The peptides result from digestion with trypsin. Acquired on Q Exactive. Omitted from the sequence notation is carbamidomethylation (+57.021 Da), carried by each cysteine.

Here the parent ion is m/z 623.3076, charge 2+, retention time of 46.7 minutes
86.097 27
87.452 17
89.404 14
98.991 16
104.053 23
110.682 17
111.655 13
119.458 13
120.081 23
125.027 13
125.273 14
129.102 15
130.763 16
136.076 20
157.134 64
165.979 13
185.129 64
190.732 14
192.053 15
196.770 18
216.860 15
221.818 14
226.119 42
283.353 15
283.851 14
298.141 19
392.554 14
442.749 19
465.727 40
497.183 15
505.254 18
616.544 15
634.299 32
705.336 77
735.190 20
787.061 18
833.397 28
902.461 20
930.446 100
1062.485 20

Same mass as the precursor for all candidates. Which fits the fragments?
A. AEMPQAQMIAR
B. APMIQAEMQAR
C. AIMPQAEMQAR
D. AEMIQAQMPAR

C: AIMPQAEMQAR.

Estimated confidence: secure
Labelled peaks:
immonium L/I 86.097
immonium M 104.053
a2 157.134
b2 185.129
int PQ 226.119
y8++ 465.727
y4 505.254
y5 634.299
y6 705.336
y7 833.397
y8 930.446